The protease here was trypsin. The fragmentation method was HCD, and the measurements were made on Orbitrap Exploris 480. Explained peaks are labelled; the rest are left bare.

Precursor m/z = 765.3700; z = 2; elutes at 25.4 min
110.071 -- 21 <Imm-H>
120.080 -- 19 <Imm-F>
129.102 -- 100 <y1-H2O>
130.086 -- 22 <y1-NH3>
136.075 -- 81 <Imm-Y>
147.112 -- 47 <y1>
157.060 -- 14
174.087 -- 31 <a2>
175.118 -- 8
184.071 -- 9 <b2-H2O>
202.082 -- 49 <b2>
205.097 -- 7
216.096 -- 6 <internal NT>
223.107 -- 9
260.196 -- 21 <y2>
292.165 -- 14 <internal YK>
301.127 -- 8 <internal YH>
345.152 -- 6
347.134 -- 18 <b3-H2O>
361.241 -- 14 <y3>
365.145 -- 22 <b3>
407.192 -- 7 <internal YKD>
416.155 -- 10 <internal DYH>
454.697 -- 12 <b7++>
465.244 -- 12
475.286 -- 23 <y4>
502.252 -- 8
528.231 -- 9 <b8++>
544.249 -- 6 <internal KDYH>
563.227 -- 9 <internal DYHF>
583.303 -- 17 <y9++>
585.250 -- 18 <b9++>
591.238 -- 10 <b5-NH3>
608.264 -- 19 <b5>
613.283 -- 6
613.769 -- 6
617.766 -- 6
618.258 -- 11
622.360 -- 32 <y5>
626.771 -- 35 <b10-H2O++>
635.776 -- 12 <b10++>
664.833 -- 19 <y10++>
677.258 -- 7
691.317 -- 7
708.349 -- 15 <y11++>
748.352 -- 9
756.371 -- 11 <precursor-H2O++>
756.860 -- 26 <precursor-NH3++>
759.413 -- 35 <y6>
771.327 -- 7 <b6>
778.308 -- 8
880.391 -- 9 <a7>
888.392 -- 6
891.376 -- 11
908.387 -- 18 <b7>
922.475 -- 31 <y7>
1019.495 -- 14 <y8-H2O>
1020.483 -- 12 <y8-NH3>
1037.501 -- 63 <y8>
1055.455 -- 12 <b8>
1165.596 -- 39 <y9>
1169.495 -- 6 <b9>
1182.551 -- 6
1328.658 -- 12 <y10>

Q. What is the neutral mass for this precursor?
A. 1528.725 Da, where the mass equals 2 times (m/z − 1.00728).

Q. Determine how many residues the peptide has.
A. The peptide has 12 residues.

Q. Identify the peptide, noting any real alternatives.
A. NSYKDYHFNTLK
Chance of being right: 0.99